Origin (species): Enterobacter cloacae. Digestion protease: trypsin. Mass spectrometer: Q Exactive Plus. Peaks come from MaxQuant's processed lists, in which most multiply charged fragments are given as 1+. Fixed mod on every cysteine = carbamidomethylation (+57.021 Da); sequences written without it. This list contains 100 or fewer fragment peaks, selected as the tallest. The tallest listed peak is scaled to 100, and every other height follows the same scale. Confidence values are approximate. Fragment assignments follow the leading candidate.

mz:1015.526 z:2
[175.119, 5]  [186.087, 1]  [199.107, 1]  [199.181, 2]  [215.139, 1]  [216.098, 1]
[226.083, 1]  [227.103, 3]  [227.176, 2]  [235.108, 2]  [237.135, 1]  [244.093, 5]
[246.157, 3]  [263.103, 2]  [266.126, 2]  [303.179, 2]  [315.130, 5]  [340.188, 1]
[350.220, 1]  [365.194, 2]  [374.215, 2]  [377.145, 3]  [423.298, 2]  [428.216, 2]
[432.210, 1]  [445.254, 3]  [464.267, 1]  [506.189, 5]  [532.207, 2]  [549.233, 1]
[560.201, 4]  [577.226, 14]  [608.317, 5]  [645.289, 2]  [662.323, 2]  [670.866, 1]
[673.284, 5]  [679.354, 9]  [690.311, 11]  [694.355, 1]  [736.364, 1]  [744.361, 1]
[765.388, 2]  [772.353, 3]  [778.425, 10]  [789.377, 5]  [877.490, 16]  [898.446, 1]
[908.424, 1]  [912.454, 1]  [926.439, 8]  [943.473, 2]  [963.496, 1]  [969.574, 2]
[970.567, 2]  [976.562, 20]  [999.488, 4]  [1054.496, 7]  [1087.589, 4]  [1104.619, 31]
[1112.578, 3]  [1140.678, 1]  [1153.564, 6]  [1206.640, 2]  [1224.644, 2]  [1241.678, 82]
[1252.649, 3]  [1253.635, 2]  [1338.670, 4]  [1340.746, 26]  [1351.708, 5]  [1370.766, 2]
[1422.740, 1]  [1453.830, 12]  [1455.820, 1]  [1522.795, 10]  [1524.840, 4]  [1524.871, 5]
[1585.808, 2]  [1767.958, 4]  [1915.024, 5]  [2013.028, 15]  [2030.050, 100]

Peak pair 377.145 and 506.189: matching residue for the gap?
The gap amounts to 129.044; the matching residue is glutamate (E) at residue mass 129.043.

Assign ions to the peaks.
175.119 = y1 | 246.157 = y2 | 303.179 = y3 | 374.215 = y4 | 445.254 = y5 | 608.317 = y6 | 679.354 = y7 | 778.425 = y8 | 877.490 = y9 | 976.562 = y10 | 1104.619 = y11 | 1241.678 = y12 | 1340.746 = y13 | 1453.830 = y14 | 1524.871 = y15 | 1767.958 = y17 | 1915.024 = y18 | 263.103 = b2 | 377.145 = b3 | 506.189 = b4 | 577.226 = b5 | 690.311 = b6 | 789.377 = b7 | 926.439 = b8 | 1054.496 = b9 | 1153.564 = b10 | 1351.708 = b12 | 1422.740 = b13 | 1585.808 = b14 | 662.323 = y7-17 | 1087.589 = y11-17 | 1224.644 = y12-17 | 560.201 = b5-17 | 673.284 = b6-17 | 772.353 = b7-17 | 908.424 = b8-18 | 235.108 = a2 | 549.233 = a5 | 898.446 = a8 | 2030.050 = parent | 216.098 = internal NE-28 | 226.083 = internal NE-18 | 237.135 = internal VH | 244.093 = internal NE | 266.126 = internal HQ | 315.130 = internal NEA | 350.220 = internal LVH | 365.194 = internal VHQ | 428.216 = internal NEAL

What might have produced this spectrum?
{"DFNEALVHQVVVAYAAGAR": "almost certain"}

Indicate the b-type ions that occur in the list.
b2, b3, b4, b5, b6, b7, b8, b9, b10, b12, b13 and b14.

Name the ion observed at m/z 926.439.
The identity of the m/z 926.439 peak is b8: the first 8 residues (DFNEALVH), charge 1+.

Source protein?
Large ribosomal subunit protein uL4 (rplD, A0A094XFG4), residues 22 to 40.